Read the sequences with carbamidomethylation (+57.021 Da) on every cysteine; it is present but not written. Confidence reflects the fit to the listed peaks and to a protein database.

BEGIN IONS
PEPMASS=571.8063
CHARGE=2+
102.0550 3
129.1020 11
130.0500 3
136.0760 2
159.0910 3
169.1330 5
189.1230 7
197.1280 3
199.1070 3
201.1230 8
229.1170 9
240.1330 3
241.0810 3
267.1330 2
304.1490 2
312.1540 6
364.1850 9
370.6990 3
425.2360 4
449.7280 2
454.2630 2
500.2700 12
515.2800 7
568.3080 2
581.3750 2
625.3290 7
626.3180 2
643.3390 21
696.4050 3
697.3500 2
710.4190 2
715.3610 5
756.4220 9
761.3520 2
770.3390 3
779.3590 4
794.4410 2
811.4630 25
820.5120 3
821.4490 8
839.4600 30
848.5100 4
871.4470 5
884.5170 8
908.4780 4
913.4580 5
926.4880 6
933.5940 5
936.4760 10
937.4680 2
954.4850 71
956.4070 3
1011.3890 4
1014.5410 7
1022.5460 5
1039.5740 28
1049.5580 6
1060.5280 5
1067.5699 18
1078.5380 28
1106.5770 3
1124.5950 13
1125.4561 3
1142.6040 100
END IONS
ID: (ac)-SEKKQPVDLG
Estimated confidence: 99%
Calculated monoisotopic mass: 1141.5979 Da
Precursor error: +0.1 ppm
Share of listed intensity explained: 68%
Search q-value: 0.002
Annotated peaks:
1142.60	precursor
954.49	b8
839.46	b7
1039.57	a9
811.46	a7
643.34	b5
1067.57	b9
500.27	y5
936.48	b8-H2O
756.42	y7
884.52	y8
821.45	b7-H2O
189.12	y2
515.28	b4
625.33	b5-H2O
312.15	int. PVD
1049.56	b9-H2O
926.49	a8
425.24	int. PVDL
130.05	b1
370.70	b6++
241.08	b2-H2O
102.06	a1
626.32	b5-NH3
304.15	y3
937.47	b8-NH3

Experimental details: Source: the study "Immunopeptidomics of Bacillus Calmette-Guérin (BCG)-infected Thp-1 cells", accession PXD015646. No protease was added before measurement. MS instrument: Orbitrap Fusion Lumos.